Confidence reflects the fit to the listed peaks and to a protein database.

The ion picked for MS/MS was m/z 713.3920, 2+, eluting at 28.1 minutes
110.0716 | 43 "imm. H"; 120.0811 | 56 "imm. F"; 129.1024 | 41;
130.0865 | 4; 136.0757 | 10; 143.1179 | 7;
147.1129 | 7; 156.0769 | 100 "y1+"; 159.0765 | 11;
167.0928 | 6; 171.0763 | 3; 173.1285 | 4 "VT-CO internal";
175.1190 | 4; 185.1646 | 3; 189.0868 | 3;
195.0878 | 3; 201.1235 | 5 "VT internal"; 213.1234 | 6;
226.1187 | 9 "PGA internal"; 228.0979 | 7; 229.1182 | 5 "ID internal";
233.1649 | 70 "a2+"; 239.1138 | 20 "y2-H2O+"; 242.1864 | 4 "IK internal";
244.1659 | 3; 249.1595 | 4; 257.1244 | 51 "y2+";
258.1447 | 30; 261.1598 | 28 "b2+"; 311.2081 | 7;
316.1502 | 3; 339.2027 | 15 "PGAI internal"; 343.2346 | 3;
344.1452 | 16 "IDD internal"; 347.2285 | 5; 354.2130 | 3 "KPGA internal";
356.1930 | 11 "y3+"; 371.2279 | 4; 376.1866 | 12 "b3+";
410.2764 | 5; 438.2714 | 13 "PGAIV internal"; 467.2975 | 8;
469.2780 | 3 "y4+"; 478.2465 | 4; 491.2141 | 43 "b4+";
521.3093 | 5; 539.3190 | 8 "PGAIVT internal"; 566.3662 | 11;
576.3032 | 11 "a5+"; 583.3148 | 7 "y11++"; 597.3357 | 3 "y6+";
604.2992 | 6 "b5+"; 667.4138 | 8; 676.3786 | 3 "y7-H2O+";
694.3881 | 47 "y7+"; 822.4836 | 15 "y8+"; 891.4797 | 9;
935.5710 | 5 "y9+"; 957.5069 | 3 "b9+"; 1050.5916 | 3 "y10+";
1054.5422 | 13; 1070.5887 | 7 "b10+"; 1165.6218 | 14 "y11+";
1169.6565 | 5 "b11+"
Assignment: FIDDIKPGAIVTH - 0.99
Modified residues: none
Chemical formula: C66H104N16O19
Calculated mass: 1424.7664 Da
Intensity explained: 73%
Backbone bonds with an ion: 10 of 12
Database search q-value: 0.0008
Protein match: 5,10-methenyltetrahydromethanopterin hydrogenase (hmd, Q50758)
Residues: 158-170
Residues whose order the peaks leave open: F1-I2, G8-A9

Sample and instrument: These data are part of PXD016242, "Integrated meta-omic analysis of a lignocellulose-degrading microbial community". Sample details: organism: SEM1b microbial consortium (Ruminiclostridium thermocellum, Coprothermobacter proteolyticus, Methanothermobacter thermautotrophicus and others); material: cells from culture; medium: spruce cellulose medium; time: 38 h. Digestion enzyme: trypsin. Instrument: Q Exactive (fragmentation by HCD).